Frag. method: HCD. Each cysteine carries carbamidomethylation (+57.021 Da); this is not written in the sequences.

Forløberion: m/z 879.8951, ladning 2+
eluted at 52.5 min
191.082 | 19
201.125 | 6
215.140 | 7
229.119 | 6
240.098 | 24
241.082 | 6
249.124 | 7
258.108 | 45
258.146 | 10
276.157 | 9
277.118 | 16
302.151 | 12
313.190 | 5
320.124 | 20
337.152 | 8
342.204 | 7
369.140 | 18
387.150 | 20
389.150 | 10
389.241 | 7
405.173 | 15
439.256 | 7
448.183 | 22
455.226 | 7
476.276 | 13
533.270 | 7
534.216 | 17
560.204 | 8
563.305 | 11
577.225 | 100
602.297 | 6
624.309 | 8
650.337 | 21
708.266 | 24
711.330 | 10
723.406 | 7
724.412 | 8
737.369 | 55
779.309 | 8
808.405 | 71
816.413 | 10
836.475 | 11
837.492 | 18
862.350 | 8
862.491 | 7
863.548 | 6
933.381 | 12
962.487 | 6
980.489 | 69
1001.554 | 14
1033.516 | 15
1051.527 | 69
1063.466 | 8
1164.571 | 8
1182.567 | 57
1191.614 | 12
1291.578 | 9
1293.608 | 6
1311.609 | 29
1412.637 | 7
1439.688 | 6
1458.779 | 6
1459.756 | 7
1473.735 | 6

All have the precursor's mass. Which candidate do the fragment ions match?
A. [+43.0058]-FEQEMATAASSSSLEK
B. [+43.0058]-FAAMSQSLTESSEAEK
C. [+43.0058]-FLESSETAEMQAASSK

A, [+43.0058]-FEQEMATAASSSSLEK.

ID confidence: almost certain, 99%
Labelled peaks:
  191.082 b1+
  201.125 int(SL)
  240.098 int(EQ-H2O)
  258.108 int(EQ)
  258.146 y2-H2O+
  276.157 y2+
  320.124 b2+
  369.140 int(EQE-H2O)
  387.150 int(EQE)
  389.150 int(QEM)
  389.241 y3+
  448.183 b3+
  476.276 y4+
  560.204 b4-NH3+
  563.305 y5+
  577.225 b4+
  650.337 y6+
  708.266 b5+
  711.330 y14-H2O++
  737.369 y7+
  779.309 b6+
  808.405 y8+
  862.350 b7-H2O+
  933.381 b8-H2O+
  962.487 y10-H2O+
  980.489 y10+
  1033.516 y11-H2O+
  1051.527 y11+
  1164.571 y12-H2O+
  1182.567 y12+
  1293.608 y13-H2O+
  1311.609 y13+